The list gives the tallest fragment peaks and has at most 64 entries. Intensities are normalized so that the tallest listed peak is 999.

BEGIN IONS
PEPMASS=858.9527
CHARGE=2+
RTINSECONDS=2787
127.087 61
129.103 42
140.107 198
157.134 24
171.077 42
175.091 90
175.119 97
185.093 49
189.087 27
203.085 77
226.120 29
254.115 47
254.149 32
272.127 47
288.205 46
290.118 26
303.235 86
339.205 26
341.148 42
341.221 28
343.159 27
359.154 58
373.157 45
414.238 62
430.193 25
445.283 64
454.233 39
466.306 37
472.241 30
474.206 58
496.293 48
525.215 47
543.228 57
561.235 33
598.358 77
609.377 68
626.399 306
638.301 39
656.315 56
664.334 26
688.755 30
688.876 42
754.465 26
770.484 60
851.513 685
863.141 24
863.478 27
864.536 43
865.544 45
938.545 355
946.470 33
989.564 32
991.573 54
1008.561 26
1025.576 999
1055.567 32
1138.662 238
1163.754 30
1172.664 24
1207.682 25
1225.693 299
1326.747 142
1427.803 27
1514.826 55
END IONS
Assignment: AMSTTSISSPQPGK(prop)LR (90%)
Chemical formula: C72H125N21O25S | Calculated monoisotopic mass: 1715.8876 Da | Protein: Drebrin-like protein (DBNL, Q9UJU6) | Residues: 267-282 | Taxon: Homo sapiens | Order not shown by the fragments: A1-M2, P12-K14
Peaks accounted for: 171.077 (internal-ST-18) | 175.091 (a2) | 175.119 (y1) | 185.093 (internal-SP) | 189.087 (internal-ST) | 203.085 (b2) | 226.120 (internal-PQ) | 254.115 (internal-SSP-18) | 272.127 (internal-SSP) | 288.205 (y2) | 290.118 (b3) | 339.205 (internal-PGK(prop)) | 373.157 (b4-18) | 474.206 (b5-18) | 561.235 (b6-18) | 609.377 (y5-17) | 626.399 (y5) | 754.465 (y6) | 851.513 (y7) | 938.545 (y8) | 1008.561 (y9-17) | 1025.576 (y9) | 1138.662 (y10) | 1207.682 (y11-18) | 1225.693 (y11) | 1326.747 (y12) | 1427.803 (y13) | 1514.826 (y14)

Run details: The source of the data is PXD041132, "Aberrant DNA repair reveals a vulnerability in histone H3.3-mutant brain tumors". Derived from Homo sapiens. The sample: strain: U2OS; material: cells (histone gel bands from total extract). The peptides come from proteins digested with trypsin. Instrument: Q Exactive HF, HCD.